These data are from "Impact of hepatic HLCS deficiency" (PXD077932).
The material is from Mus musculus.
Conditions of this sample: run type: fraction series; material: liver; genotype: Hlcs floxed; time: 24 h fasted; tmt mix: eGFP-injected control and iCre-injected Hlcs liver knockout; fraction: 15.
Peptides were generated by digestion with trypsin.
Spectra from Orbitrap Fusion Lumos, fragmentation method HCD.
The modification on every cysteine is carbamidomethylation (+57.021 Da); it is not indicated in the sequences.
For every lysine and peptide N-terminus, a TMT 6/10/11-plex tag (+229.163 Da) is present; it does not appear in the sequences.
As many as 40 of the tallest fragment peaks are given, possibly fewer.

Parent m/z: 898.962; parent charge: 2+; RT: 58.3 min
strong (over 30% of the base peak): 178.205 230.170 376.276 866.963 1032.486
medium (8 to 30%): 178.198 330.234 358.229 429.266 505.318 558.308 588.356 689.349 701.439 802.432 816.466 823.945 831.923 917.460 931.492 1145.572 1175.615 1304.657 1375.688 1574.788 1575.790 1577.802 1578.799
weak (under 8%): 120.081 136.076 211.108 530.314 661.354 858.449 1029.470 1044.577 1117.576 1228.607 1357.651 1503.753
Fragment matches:
376.276	y1 +K
505.318	y2 +E
358.229	b1 +Q
429.266	b2 +A
558.308	b3 +E
689.349	b4 +M
802.432	b5 +L
917.460	b6 +D
1032.486	b7 +D
1145.572	b8 +L
588.356	y3-CH4SO
701.439	y4-CH4SO
816.466	y5-CH4SO
931.492	y6-CH4SO
1044.577	y7-CH4SO
1175.615	y8-CH4SO
1304.657	y9-CH4SO
1228.607	b9-CH4SO
1357.651	b10-CH4SO
330.234	a1
530.314	a3
661.354	a4
1117.576	a8
866.963	parent-CH4SO^2
230.170	tag ion
Best candidate: QAEMLDDLM(+15.99)EK
Match probability: 99%
Modifications: oxidation on M9; Elemental formula: C70[13C]8H131N15[15N]2O26S2; Calculated mass: 1795.9102 Da; Matched intensity: 75%; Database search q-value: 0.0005; From protein: Adenylate kinase 2, mitochondrial (Ak2, Q9WTP6); Location: 107-117; Taxon: Mus musculus; Order not fixed by the main ion series: none